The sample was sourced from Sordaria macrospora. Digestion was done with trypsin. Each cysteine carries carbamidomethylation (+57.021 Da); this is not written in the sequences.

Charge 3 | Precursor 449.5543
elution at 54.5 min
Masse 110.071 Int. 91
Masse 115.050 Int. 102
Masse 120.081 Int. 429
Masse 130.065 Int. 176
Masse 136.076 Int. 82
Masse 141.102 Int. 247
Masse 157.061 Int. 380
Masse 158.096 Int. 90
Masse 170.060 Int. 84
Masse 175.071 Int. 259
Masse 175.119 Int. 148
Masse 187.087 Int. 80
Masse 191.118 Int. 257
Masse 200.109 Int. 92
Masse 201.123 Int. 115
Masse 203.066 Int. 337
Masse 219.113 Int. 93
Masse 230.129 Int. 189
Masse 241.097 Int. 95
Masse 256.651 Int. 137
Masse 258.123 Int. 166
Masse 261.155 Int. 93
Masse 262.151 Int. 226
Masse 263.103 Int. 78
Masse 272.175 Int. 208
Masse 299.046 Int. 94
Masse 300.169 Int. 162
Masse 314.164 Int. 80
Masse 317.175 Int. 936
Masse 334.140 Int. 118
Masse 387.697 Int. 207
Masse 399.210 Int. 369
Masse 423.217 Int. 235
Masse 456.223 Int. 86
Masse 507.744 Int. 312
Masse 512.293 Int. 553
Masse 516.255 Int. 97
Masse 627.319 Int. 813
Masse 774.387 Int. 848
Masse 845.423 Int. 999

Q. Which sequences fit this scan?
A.
* SDLWAFDIHSR, probability 0.99

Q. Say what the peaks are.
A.
- 110.071: imm H
- 120.081: imm F
- 175.071: a2
- 175.119: y1
- 191.118: int AF-CO
- 200.109: y3(2+)
- 203.066: b2
- 219.113: int AF
- 230.129: int WA-CO
- 256.651: y4(2+)
- 258.123: int WA
- 262.151: y2
- 263.103: int FD
- 272.175: int LW-CO
- 300.169: int LW
- 314.164: y5(2+)
- 334.140: int AFD
- 387.697: y6(2+)
- 399.210: y3
- 423.217: y7(2+)
- 507.744: y8-NH3(2+)
- 512.293: y4
- 516.255: y8(2+)
- 627.319: y5
- 774.387: y6
- 845.423: y7

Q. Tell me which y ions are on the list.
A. y1, y2, y3, y4, y5, y6, y7 and y8.

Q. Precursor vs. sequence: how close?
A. By calculation the m/z is 449.5544, which means an error of -0.3 ppm.

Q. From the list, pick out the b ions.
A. b2.

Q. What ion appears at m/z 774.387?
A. Peak at m/z 774.387, assigned y6: the last 6 residues (FDIHSR), charge 1+.